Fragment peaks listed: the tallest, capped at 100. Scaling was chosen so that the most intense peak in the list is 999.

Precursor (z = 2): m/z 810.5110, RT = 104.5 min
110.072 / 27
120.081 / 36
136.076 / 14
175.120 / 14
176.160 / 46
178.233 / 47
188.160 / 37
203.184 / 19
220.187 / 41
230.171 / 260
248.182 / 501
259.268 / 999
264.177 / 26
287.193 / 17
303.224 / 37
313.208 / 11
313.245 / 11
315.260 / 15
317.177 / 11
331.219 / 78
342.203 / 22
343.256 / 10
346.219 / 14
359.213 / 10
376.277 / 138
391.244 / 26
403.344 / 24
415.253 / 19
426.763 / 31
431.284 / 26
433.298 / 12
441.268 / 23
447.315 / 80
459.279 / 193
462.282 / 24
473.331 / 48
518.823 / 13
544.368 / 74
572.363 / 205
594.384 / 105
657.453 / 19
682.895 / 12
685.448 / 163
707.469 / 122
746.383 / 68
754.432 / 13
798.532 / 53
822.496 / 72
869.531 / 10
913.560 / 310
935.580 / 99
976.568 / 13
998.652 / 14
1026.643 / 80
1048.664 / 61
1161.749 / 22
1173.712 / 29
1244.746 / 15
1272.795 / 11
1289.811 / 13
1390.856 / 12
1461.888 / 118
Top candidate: (+229.16)-TQLILDIFAK(+229.16)
ID confidence: firm
Explained intensity: 50%; Bond coverage: 9 of 9; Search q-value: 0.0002; Protein match: GTPase HflX (hflX, P94478); Residues: 107-116; Protein's organism: Bacillus subtilis; Residues the ladder does not order: none
Interpreted peaks: 376.277: y(1); 447.315: y(2); 594.384: y(3); 707.469: y(4); 822.496: y(5); 935.580: y(6); 1048.664: y(7); 1161.749: y(8); 1289.811: y(9); 331.219: b(1); 459.279: b(2); 572.363: b(3); 685.448: b(4); 798.532: b(5); 913.560: b(6); 1026.643: b(7); 1173.712: b(8); 1244.746: b(9); 441.268: b(2)-H2O; 303.224: a(1); 431.284: a(2); 544.368: a(3); 657.453: a(4); 998.652: a(7); 342.203: internal-ILD; 120.081: immonium F; 230.171: intact tag

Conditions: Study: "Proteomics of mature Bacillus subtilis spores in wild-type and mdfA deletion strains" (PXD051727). Derived from Bacillus subtilis PY79. Proteolysis: trypsin. Measurements were performed with Orbitrap Fusion as the instrument.